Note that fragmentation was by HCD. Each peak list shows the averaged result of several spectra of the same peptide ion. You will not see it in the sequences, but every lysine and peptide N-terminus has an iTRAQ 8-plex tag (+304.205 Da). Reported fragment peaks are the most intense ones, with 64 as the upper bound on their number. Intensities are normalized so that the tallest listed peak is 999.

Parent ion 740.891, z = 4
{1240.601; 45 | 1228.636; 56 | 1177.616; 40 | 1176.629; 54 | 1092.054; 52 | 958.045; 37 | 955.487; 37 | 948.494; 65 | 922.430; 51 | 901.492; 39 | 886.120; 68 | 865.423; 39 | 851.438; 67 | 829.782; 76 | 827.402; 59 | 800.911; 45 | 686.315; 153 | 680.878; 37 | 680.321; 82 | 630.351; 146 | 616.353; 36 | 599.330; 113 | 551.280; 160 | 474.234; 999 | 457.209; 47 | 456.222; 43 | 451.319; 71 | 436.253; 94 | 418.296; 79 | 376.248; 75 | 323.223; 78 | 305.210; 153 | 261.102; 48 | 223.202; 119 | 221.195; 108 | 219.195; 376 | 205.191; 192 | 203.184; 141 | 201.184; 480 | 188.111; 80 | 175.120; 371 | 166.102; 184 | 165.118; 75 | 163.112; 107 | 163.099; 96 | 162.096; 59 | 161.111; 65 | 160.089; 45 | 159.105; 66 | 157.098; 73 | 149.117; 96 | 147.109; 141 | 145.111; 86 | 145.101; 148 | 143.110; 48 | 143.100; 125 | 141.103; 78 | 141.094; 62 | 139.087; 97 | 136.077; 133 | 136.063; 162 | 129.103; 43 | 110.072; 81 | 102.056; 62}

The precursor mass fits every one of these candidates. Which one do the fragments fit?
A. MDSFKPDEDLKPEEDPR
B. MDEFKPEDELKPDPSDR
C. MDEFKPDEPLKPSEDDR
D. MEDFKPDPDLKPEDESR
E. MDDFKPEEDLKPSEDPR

B = MDEFKPEDELKPDPSDR. Matched b and y ions per candidate: 3 for A, 14 for B, 9 for C, 6 for D and 5 for E.

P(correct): 0.99
Identified fragments: 175.120 y1; 474.234 y4; 686.315 y6; 616.353 y8(2+); 680.878 y9(2+); 851.438 y12(2+); 436.253 b1; 551.280 b2; 680.321 b3; 827.402 b4; 630.351 b5(2+); 800.911 b8(2+); 865.423 b9(2+); 829.782 b13(3+); 456.222 y4-H2O; 457.209 y4-NH3; 102.056 imm. E; 305.210 whole tag